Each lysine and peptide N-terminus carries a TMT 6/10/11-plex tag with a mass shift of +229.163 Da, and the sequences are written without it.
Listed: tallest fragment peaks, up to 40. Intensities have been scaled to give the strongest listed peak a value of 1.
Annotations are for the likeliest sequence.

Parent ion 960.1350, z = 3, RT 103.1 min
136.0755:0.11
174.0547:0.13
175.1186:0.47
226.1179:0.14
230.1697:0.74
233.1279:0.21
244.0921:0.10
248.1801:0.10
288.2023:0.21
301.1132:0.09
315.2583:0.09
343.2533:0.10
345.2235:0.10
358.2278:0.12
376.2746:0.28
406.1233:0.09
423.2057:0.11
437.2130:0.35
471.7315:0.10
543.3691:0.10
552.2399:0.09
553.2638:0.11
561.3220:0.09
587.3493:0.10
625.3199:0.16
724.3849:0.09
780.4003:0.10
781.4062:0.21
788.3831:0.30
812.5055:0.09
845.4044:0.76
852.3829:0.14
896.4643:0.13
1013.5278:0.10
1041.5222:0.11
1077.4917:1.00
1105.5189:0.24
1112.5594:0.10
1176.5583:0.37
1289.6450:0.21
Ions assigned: 136.0755 [immonium Y], 175.1186 [y1], 226.1179 [int PQ], 230.1697 [intact tag], 244.0921 [int QD], 301.1132 [int QDG], 437.2130 [y3], 552.2399 [y4], 561.3220 [b3-CH4SO], 625.3199 [b3], 724.3849 [b4-CH4SO], 781.4062 [b5-CH4SO], 788.3831 [b4], 845.4044 [b5], 852.3829 [y7], 1041.5222 [b7-CH4SO], 1077.4917 [y9], 1105.5189 [b7], 1112.5594 [b8-CH4SO], 1176.5583 [b8], 1289.6450 [y11]
Likeliest peptide: M(+15.99)FTYGPYAQDGILVPQSNVDFDR
Certainty: firm
Modified residues: oxidation on M1
Elemental formula: C127[13C]4H193N30[15N]O40S
Precursor error: -0.5 ppm
Explained intensity: 71%
Bonds covered: 11 of 22
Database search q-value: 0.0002
Residues the ladder does not order: M1-T3, P6-Y7, Q9-I12, L13-V14, P15-Q16, S17-V19, F21-D22

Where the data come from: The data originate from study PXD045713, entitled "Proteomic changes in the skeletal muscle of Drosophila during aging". Species: Drosophila melanogaster. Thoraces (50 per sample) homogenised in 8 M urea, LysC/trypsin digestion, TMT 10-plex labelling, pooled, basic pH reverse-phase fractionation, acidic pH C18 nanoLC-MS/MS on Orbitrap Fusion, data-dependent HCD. The sample: run type: fraction series; strain: w1118; material: thorax (skeletal muscle), male; mixed conditions: age 1 week and 8 weeks; fraction: 1. Proteolysis: trypsin. Fragmentation by HCD; spectra measured on Orbitrap Fusion.